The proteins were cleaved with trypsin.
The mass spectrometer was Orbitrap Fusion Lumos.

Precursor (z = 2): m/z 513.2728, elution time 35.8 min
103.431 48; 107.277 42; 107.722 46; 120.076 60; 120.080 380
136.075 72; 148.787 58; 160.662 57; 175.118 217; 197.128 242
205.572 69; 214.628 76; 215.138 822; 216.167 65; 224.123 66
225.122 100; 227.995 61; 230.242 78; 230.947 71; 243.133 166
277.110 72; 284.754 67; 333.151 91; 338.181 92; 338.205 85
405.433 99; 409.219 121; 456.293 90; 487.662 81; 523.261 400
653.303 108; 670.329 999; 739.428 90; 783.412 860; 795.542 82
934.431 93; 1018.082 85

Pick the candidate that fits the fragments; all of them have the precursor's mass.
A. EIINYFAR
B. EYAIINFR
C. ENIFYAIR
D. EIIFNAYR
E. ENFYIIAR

D

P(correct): 99%
Assigned peaks: {"immonium F": 120.08, "immonium Y": 136.08, "y1+": 175.12, "a2+": 215.14, "b2-H2O+": 225.12, "b2+": 243.13, "y2+": 338.18, "b3-H2O+": 338.21, "y3+": 409.22, "y4+": 523.26, "y5-NH3+": 653.30, "y5+": 670.33, "y6+": 783.41}